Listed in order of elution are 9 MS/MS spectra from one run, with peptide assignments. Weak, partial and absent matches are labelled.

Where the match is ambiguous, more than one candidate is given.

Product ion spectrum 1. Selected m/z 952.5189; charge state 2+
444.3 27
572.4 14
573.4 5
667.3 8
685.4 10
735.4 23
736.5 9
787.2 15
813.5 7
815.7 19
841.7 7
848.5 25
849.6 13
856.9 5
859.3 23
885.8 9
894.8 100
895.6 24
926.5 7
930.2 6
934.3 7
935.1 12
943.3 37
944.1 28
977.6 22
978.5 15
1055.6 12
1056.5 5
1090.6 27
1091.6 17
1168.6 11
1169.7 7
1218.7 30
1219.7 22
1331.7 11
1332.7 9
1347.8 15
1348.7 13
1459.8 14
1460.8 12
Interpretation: DASGPKEKLEIYKPTAR as its M+1 isotope (0.99)
Modifications: none
Annotated peaks:
894.8: y16(2+)
943.3: precursor-H2O(2+)
1218.7: y10
1090.6: y9
444.3: y4
848.5: y7
859.3: y15(2+)
735.4: y6
1219.7: y10 M+1
977.6: y8
815.7: y14(2+)
1091.6: y9 M+1
787.2: y13(2+)
978.5: y8 M+1
1347.8: y11
572.4: y5
1459.8: b13
849.6: y7 M+1
1348.7: y11 M+1
1055.6: b10
1460.8: b13 M+1
1168.6: b11
1331.7: b12
685.4: b7
1332.7: b12 M+1
736.5: y6 M+1
667.3: b7-H2O
926.5: b9
1169.7: b11 M+1
813.5: b8
1056.5: b10 M+1
573.4: y5 M+1

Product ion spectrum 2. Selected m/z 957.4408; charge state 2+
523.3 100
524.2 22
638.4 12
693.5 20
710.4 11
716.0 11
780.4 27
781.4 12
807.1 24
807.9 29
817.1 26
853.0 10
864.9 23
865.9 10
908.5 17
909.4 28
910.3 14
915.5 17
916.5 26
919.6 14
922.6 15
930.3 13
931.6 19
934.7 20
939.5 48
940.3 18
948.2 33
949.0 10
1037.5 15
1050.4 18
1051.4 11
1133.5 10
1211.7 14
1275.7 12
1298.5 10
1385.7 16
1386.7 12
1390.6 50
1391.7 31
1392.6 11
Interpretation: ALDLDSSC[+71.0371]KEAADGYQR as its M+1 isotope (0.90)
Annotated peaks:
523.3: y4
1390.6: b13
948.2: precursor-H2O(2+)
1391.7: b13 M+1
909.4: y8
780.4: y7
864.9: y15(2+)
524.2: y4 M+1
693.5: y12(2+)
1385.7: y12
1037.5: y9
910.3: y8 M+1
1211.7: y10
638.4: y5
1275.7: b12
1386.7: y12 M+1
781.4: y7 M+1
1298.5: y11
1133.5: b10

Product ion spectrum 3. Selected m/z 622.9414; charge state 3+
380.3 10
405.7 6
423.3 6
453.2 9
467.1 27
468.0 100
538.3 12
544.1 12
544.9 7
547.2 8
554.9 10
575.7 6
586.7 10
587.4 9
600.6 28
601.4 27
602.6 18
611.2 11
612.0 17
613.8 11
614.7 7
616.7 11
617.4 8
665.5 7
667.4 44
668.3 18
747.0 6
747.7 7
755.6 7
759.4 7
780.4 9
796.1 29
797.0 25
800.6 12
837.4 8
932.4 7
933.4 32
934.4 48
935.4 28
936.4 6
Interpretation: TC[+71.0371]DRPN[+0.9840]C[+71.0371]PGIEDTFR (0.85)
Annotated peaks:
468.0: y8(2+)
934.4: y8
667.4: y5
933.4: b7
935.4: y8 M+1
668.3: y5 M+1
538.3: y4
554.9: y9(2+)
380.3: b6(2+)
780.4: y6
837.4: y7
547.2: b4
759.4: b6
665.5: b11(2+)
423.3: y3

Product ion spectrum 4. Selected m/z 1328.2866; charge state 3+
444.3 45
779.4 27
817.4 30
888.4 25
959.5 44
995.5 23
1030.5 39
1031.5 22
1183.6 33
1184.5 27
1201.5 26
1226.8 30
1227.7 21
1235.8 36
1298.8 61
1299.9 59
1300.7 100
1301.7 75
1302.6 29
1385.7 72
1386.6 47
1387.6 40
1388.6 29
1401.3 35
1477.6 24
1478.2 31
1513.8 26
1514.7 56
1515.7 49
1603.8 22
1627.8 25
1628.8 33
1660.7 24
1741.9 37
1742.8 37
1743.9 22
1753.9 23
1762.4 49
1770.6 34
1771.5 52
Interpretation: SGASDRQDAAAGNVSGSQLQNNLNLESDSTSETSFPLSK (0.90)
Modifications: none
Cleavage: one end was not made by the enzyme
Annotated peaks:
1300.7: b14
1301.7: b14 M+1
1385.7: y13
1298.8: y24(2+) or y12
1514.7: y14
1515.7: y14 M+1
1386.6: y13 M+1
444.3: y4
959.5: b10
1030.5: b11
1741.9: y16
1742.8: y16 M+1
1770.6: b35(2+)
1183.6: y11
1226.8: y22(2+)
817.4: b8
779.4: y7
1201.5: b13
1513.8: b17-H2O
1627.8: y15
888.4: b9
1477.6: y28(2+)
995.5: y9
1031.5: b11 M+1

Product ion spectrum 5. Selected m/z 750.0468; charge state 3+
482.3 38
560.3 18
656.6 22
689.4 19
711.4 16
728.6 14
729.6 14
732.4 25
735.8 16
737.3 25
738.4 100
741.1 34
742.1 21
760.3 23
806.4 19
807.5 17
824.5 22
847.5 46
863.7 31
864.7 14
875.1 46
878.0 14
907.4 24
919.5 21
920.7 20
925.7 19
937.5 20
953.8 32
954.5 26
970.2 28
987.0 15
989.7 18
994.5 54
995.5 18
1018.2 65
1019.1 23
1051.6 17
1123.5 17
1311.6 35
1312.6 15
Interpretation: (fo)-GKGAGTPNLISTEFSAELHYK (0.85)
Modifications: formylation on the N-terminus
Annotated peaks:
1018.2: y19(2+)
994.5: y8
875.1: y15(2+)
847.5: y7
482.3: b6-H2O
1311.6: y11
953.8: y17(2+)
970.2: b19(2+)
760.3: y6
824.5: b9
656.6: y11(2+)
919.5: b10-H2O
937.5: b10
925.7: y16(2+)
689.4: y5
806.4: b9-H2O
989.7: y18(2+)
995.5: y8 M+1
560.3: y4
1123.5: y9
1051.6: b20(2+)
711.4: b8
735.8: b15-H2O(2+)
1312.6: y11 M+1

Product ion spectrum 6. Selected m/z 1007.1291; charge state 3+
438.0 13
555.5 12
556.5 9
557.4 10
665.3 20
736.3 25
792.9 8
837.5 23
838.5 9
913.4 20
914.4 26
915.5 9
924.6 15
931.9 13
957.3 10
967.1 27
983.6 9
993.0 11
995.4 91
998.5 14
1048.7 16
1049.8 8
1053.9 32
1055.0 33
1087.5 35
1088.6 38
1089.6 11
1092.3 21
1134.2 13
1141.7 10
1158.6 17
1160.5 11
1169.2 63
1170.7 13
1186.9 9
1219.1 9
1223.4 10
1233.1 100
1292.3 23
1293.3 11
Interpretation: none found

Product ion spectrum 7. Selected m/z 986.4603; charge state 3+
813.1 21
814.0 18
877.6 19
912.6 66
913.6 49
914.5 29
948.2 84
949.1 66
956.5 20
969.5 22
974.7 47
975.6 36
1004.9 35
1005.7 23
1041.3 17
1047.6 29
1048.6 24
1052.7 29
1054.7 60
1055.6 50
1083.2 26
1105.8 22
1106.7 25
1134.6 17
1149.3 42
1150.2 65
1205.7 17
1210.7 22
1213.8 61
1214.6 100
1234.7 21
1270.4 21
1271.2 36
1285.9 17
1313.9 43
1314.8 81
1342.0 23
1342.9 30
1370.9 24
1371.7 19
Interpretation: no peptide assigned

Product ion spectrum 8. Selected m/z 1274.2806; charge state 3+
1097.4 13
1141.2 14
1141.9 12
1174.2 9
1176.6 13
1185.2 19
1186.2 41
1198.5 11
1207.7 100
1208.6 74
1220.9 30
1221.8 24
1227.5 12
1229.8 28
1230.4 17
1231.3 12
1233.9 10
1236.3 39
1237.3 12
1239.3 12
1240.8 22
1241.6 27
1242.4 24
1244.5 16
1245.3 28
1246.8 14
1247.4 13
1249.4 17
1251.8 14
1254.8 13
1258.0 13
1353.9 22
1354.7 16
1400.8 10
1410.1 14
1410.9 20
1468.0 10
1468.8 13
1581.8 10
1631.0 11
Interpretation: YMHKVINDLPSC[+71.0371]PC[+71.0371]SYPTEVAYSTADIFDRIK as its M+2 isotope (0.55)
Annotated peaks:
1410.1: y24(2+)
1174.2: y20(2+)

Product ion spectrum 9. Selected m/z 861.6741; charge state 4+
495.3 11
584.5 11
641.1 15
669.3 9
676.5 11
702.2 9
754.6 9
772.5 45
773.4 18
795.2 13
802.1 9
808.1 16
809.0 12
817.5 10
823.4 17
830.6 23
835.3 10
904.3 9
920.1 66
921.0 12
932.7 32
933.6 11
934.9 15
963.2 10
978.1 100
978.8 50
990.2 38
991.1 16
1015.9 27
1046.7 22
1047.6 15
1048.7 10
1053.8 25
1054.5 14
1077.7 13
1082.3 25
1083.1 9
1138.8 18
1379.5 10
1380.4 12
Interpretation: AAAANLC[+71.0371]PGDVILAIDGFGTESMTHADAQDRIK as its M+1 isotope (0.90)
Annotated peaks:
978.1: y27(3+)
920.1: y26(3+)
990.2: y18(2+)
932.7: y17(2+)
1015.9: y28(3+)
1053.8: y29(3+) or y9
1082.3: y20(2+)
830.6: y15(2+) or y23(3+)
1046.7: y19(2+)
1138.8: y21(2+)
823.4: b9-NH3
1054.5: b11
495.3: b6-NH3
676.5: b14(2+)
584.5: b12(2+)
1379.5: y26(2+)
904.3: y16(2+)
669.3: b7-NH3
802.1: y14(2+)

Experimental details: The sample comes from Mus musculus. Purity check of recombinant His-tagged mouse ISM1 (isthmin 1) protein by LC-MS, counting spectra and unique peptides. A single run of the purified protein. The sample: material: purified recombinant protein (ISM1-His); genotype: recombinant His-tagged Ism1; method: LC-MS, 6220 time-of-flight. The enzyme used for digestion was trypsin. Fragmentation: CID. Fragment m/z values are accurate only to about 0.5.